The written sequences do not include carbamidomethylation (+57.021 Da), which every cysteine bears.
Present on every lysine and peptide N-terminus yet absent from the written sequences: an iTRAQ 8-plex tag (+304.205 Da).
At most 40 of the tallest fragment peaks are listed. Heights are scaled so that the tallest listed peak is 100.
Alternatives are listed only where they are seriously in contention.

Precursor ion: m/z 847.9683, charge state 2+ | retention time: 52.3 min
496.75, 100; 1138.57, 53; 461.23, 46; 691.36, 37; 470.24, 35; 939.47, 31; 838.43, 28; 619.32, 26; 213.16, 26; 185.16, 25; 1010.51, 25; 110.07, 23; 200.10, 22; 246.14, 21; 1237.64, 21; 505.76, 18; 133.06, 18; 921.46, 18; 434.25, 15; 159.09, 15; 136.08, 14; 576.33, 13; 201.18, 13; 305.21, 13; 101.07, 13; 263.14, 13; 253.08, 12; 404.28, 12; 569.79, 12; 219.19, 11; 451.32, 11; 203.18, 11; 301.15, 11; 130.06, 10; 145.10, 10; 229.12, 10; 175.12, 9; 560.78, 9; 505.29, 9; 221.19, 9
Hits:
* EAADFTAQVIVLN [99%]
Modified residues: only the fixed ones
Precursor error: +1.6 ppm
Bond coverage: 11 of 12
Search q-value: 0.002
Neutral mass: 1693.922 Da
Residues whose order the peaks leave open: I10-V11
Annotated peaks:
  101.07 imm Q
  133.06 y1
  229.12 y2-NH3
  246.14 y2
  301.15 internal TAQ
  434.25 b1
  505.29 b2
  576.33 b3
  691.36 b4
  838.43 b5
  921.46 b6-H2O
  939.47 b6
  1010.51 b7
  1138.57 b8
  1237.64 b9

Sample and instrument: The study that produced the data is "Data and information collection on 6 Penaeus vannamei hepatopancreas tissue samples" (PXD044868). The material is from Penaeus vannamei. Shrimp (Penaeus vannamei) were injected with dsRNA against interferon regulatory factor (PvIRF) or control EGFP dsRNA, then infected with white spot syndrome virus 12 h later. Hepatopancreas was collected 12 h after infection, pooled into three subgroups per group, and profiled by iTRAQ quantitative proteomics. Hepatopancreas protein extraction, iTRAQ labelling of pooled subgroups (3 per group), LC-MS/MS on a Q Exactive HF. The proteins were cleaved with trypsin. Instrument = Q Exactive HF.